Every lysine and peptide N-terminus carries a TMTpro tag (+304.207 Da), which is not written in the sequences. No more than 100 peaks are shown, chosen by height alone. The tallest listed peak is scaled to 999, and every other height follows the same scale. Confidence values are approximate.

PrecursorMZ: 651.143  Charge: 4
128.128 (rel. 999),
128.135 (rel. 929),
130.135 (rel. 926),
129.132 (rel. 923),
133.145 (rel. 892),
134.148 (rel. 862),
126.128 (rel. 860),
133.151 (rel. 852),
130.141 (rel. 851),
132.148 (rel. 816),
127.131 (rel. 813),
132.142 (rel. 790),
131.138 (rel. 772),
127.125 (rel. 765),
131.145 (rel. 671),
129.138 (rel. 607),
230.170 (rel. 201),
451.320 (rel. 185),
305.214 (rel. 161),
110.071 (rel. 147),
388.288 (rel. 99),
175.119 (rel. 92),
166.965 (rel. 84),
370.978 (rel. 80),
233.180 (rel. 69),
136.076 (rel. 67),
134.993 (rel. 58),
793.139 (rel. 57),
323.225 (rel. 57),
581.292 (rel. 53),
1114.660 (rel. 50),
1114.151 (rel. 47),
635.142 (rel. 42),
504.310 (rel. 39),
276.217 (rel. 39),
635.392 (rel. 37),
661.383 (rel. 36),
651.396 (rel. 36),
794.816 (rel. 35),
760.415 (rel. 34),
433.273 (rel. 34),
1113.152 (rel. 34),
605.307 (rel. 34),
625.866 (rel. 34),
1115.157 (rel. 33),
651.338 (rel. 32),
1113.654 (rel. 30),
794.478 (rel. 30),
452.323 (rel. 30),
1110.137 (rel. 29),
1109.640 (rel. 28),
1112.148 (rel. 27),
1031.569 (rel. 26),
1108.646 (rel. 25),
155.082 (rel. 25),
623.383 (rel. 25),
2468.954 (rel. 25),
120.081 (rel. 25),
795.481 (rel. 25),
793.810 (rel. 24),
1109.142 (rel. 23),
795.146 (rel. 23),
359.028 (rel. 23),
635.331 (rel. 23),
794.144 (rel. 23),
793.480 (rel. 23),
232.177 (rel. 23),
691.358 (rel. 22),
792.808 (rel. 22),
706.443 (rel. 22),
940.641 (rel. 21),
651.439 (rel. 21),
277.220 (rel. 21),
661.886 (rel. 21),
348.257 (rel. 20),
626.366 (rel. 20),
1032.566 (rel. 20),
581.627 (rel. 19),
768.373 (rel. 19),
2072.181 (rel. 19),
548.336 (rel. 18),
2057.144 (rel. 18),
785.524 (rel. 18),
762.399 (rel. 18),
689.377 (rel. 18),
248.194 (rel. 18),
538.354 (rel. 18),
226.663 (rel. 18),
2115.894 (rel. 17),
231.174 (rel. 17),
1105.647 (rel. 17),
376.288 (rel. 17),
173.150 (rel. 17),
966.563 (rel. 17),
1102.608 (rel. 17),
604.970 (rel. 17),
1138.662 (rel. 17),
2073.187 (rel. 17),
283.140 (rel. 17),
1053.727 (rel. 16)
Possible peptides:
1. M[+15.9949]KETAEAYLGKK (prob. 0.90)
Modified residues: oxidation on M1 | Formula: C92[13C]28H201N19[15N]8O32S | Calculated mass: 2600.5354 Da | Source protein: Endoplasmic reticulum chaperone BiP (HSPA5, P11021) | Protein positions: 153-164 | Observed mass: 2600.543 Da | Order taken from the database: M1-Y8, G10-K11
Assigned peaks: 451.320: y1+, 940.641: y3+, 1053.727: y4+, 635.142: parent-CH4SO++++, 136.076: immonium Y, 305.214: whole tag, 126.128: tag reporter, 127.125: tag reporter, 127.131: tag reporter, 128.128: tag reporter, 128.135: tag reporter, 129.132: tag reporter, 129.138: tag reporter, 130.135: tag reporter, 130.141: tag reporter, 131.138: tag reporter, 131.145: tag reporter, 132.142: tag reporter, 132.148: tag reporter, 133.145: tag reporter, 133.151: tag reporter, 134.148: tag reporter, 452.323: y1+ isotope, 635.392: parent-CH4SO++++ isotope

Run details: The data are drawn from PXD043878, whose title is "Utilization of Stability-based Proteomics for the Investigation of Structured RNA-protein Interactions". Source organism: Homo sapiens. Sample conditions: strain: LNCaP; material: nuclear lysate. The protease here was trypsin. Peptides were fragmented with HCD and the spectra were recorded on Orbitrap Exploris 480.